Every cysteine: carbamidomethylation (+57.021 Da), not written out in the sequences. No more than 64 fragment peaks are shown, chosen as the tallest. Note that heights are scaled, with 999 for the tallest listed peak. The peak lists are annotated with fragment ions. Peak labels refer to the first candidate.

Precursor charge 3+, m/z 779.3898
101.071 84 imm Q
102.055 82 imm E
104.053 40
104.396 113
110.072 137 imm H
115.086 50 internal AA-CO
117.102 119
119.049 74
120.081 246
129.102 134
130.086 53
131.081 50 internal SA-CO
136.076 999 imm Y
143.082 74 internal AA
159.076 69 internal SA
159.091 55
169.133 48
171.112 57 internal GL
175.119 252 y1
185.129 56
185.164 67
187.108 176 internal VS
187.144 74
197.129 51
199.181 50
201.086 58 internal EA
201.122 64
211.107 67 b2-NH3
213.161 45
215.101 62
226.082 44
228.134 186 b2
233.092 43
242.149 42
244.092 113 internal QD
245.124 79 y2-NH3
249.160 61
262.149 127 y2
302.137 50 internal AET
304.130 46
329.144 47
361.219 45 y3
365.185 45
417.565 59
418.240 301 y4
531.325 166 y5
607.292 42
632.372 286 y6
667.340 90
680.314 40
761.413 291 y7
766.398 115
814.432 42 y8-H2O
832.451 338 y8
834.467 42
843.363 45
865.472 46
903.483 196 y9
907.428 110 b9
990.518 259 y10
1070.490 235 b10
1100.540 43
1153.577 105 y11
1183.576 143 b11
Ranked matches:
- VQDEAGHGLYLYSAAETLGVSR - 0.99
Chemical formula: C102H158N28O35
Mass error: +1.3 ppm
Explained intensity: 70%
Bond coverage: 14 of 21
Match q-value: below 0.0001
From protein: Phenylacetate-CoA oxygenase, PaaG subunit (paaG, A0ABR4R9L9)
Protein positions: 88-109
Protein's organism: Bordetella bronchiseptica
Precursor neutral mass: 2335.148 Da

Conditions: The sample under study is from Bordetella bronchiseptica. French press lysis; ultracentrifugation into soluble and insoluble fractions; short SDS-PAGE stacking, one gel slice per sample, in-gel trypsin digestion; nanoLC C18 500 mm, 170 min gradient; Q Exactive HCD top-15 DDA. Recorded for this sample: material: cells; medium: Stainer-Scholte medium. The protease here was trypsin. The experiment used Q Exactive as its mass spectrometer.